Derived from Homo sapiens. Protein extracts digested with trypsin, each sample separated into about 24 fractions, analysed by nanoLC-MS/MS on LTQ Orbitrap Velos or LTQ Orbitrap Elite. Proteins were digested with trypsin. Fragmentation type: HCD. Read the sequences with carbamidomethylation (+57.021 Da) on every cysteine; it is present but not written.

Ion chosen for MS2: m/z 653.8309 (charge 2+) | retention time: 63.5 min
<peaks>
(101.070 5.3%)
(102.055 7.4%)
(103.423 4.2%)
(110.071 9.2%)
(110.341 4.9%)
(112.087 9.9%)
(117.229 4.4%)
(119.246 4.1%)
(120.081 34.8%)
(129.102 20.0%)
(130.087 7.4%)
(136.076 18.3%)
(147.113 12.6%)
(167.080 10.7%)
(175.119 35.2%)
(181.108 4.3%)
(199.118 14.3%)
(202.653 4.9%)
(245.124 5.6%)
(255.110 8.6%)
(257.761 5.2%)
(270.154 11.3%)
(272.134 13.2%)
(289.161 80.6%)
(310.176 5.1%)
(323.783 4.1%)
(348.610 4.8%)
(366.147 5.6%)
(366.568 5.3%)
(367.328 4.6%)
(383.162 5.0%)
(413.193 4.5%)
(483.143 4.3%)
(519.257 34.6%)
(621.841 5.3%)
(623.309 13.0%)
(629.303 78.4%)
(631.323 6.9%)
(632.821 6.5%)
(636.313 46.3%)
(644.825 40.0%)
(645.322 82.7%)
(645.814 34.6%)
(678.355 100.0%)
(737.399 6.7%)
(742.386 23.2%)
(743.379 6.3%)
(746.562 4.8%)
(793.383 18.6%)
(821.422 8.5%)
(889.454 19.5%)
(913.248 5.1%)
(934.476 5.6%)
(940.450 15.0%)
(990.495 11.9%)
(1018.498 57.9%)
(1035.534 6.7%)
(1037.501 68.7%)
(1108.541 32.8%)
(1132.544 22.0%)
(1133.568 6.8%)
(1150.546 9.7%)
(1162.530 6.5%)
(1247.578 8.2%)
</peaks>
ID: [+42.0106]-RAPFDLFENR
Match probability: 99%
Mods: acetylation on the N-terminus | Chemical formula: C59H87N17O17 | Theoretical neutral mass: 1305.6466 Da | Mass error: +0.5 ppm | Intensity explained: 61% | Bond coverage: 9 of 9 | Taxon: Homo sapiens | Order not fixed by the main ion series: none
Ion assignments:
y1 175.119
y2 289.161
y5 678.355
y6 793.383
y7 940.450
y8 1037.501
y8^2 519.257
y9 1108.541
b1 199.118
b2 270.154
b5 629.303
b6 742.386
b7 889.454
b8 1018.498
b9 1132.544
y2-NH3 272.134
p-H2O^2 644.825
immonium E 102.055
immonium R-NH3 112.087
immonium F 120.081